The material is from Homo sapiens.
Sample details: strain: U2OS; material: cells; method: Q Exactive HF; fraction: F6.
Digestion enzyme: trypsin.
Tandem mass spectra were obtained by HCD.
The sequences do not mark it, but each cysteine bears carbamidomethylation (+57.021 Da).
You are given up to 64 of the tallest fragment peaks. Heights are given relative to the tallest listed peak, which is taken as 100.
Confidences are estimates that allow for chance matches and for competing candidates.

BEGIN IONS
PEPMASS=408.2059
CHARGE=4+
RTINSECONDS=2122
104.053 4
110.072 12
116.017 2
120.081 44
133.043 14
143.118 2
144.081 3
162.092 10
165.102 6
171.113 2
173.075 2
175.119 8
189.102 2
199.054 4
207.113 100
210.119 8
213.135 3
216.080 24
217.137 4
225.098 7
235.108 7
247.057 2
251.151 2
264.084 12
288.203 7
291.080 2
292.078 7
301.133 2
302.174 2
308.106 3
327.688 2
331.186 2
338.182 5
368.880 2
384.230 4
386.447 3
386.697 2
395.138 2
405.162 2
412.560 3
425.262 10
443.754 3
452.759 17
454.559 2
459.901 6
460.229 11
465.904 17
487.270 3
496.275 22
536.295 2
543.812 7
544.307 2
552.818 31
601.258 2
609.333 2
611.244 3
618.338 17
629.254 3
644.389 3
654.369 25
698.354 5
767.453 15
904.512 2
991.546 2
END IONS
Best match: SFCMLSHLTQHIR [99%]
Calculated mass: 1628.7916 Da; Backbone bonds with an ion: 11 of 12; Species: Homo sapiens; Order taken from the database: T9-Q10
Peak assignments:
104.05: immonium M
110.07: immonium H
120.08: immonium F
133.04: immonium C(cam)
175.12: y1
207.11: a2
213.14: y3²⁺
225.10: SH internal
235.11: b2
251.15: HL internal
264.08: CM-CO internal
288.20: y2
292.08: CM internal
302.17: y7³⁺
308.11: FC internal
327.69: y5²⁺
331.19: y8³⁺
338.18: LSH internal
368.88: y9³⁺
384.23: y6²⁺
386.45: y12⁴⁺
386.70: y12⁴⁺ M+1
395.14: b3
405.16: CML internal
412.56: y10³⁺
425.26: y3
443.75: y7-H2O²⁺
452.76: y7²⁺
465.90: y11³⁺
487.27: y8-H2O²⁺
496.28: y8²⁺
536.30: y4-NH3
543.81: y9-H2O²⁺
544.31: y9-NH3²⁺
552.82: y9²⁺
609.33: y10-H2O²⁺
618.34: y10²⁺
654.37: y5
698.35: y11²⁺
767.45: y6
904.51: y7
991.55: y8